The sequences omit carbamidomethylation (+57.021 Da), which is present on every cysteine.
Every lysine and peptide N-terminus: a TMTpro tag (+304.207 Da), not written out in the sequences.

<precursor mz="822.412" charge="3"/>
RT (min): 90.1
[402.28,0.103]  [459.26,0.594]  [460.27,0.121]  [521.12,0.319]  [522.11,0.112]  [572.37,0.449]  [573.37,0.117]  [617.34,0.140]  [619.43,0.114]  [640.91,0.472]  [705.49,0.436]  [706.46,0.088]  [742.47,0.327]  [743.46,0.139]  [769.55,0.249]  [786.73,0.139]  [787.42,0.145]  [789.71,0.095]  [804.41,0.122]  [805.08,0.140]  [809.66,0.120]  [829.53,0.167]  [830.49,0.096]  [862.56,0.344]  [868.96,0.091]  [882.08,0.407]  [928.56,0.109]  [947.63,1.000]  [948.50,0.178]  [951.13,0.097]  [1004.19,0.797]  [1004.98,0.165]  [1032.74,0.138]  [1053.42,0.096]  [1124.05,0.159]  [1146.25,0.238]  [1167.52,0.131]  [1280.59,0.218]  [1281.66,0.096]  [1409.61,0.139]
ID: EN(+0.98)EMDENLEQVSGIIGNLR (confidence 85%); alternatively ENEMDEN(+0.98)LEQVSGIIGNLR (confidence 5%)
Modifications: deamidation on N2; Molecular formula: C96[13C]7H170N26[15N]2O39S; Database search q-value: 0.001; From protein: Synaptosomal-associated protein 25 (SNAP25, P60880); Residues: 143-161
Peak annotations (top candidate):
402.28	y3
459.26	y4
460.27	y4 13C
572.37	y5
573.37	y5 13C
640.91	b8²⁺ or y12-H2O²⁺
705.49	b9²⁺
742.47	y7
743.46	y7 13C
769.55	b10²⁺
829.53	y8
830.49	y8 13C
862.56	b12²⁺
882.08	b13-H2O²⁺
928.56	y9
947.63	b14²⁺
1004.19	b15²⁺
1032.74	b16²⁺
1053.42	b6
1146.25	b18²⁺
1167.52	b7
1280.59	b8
1281.66	b8 13C
1409.61	b9

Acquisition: Species: Homo sapiens. Conditions of this sample: material: retina (macular punch inferior to fovea); mixed in multiplex: post-mortem interval 12 h and 18 h, 7 donors; fraction: high pH fraction 20% acetonitrile. Proteolysis was carried out with trypsin. Which instrument and fragmentation? Orbitrap Eclipse and CID. Fragment m/z values are accurate only to about 0.5.